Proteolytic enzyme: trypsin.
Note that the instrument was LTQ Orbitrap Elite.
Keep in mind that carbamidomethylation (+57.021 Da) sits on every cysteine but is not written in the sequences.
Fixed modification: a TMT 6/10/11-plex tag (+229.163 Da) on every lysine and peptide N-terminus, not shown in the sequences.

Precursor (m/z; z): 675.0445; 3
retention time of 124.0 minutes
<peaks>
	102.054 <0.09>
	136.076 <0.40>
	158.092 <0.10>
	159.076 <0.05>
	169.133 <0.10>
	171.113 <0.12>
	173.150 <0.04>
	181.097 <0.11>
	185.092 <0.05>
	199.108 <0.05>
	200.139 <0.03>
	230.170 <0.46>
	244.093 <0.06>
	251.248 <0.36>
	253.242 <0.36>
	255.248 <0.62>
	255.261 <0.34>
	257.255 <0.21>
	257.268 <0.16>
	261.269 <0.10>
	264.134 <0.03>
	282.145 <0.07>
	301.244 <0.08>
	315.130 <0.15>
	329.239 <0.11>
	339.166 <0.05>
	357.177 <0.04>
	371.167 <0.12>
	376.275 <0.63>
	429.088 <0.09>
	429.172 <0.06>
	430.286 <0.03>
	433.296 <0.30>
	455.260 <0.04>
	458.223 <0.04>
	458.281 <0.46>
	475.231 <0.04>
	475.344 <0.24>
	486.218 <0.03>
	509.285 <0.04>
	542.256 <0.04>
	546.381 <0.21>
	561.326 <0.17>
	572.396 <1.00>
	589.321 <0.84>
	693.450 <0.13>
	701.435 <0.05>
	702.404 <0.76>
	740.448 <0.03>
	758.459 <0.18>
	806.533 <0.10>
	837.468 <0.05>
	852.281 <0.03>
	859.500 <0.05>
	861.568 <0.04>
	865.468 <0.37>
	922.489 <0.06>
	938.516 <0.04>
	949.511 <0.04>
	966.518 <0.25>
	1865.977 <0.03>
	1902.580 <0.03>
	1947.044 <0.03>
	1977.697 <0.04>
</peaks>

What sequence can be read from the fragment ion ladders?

For the precursor at m/z 675.0445 in charge state 3+, the neutral mass is 2022.112 Da.

The y series goes from the C-terminus, and its starting value is water plus a proton (19.018):
y1 376.275: +357.257 = K(+229.16)
y2 475.344: +99.069 = V
y3 572.396: +97.052 = P
y4 701.435: +129.039 = E
y5 758.459: +57.024 = G
y6 859.500: +101.041 = T
Remaining mass between the last y ion and MH+: 1163.62 = unidentified residues

b series | from N-terminus | start H+ (1.007):
b1 329.239: +328.232 = V with the terminal +229.16
b2 458.281: +129.042 = E
b3 589.321: +131.040 = M
b4 702.404: +113.083 = L/I
b5 865.468: +163.064 = Y
b6 966.518: +101.050 = T

From b 966.518, y 859.500 and the neutral mass: 198.11 = a mass that would fit P + T

Partial sequence: VEMLYT[198.11]TGEPVK. I and L are not distinguished.

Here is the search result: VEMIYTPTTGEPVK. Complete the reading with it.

The gap of 198.11 is PT, calculated 198.100.
The peptide's calculated mass is 2022.111 Da.

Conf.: 0.99
Peak annotations: imm. E = 102.054 | imm. Y = 136.076 | internal TG = 159.076 | internal TP-CO = 171.113 | internal TP-H2O = 181.097 | internal TP = 199.108 | intact tag = 230.170 | a1 = 301.244 | b1 = 329.239 | internal PTTG = 357.177 | y1 = 376.275 | a2 = 430.286 | b2 = 458.281 | y2 = 475.344 | internal PTTGE = 486.218 | a3 = 561.326 | y3 = 572.396 | b3 = 589.321 | y4 = 701.435 | b4 = 702.404 | y5-H2O = 740.448 | y5 = 758.459 | a5 = 837.468 | y6 = 859.500 | b5 = 865.468 | a6 = 938.516 | b6 = 966.518